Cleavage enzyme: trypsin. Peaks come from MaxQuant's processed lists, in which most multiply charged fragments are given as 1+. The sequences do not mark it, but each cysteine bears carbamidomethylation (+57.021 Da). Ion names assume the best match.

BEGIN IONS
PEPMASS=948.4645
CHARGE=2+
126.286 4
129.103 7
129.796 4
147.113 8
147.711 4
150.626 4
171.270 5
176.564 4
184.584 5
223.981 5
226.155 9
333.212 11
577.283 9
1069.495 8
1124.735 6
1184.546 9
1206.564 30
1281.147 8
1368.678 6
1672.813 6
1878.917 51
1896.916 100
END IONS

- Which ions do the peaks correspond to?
  y1 = 147.113, y3 = 333.212, y5 = 577.283, y9 = 1069.495, y10 = 1184.546, b2 = 226.155, b11 = 1206.564, y1-H2O = 129.103

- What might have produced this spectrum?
  #1 KPSNTAIDYSEIEDSVK, 0.99

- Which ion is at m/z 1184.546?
  At m/z 1184.546 the ion is y10, which denotes the last 10 residues (DYSEIEDSVK), charge 1+.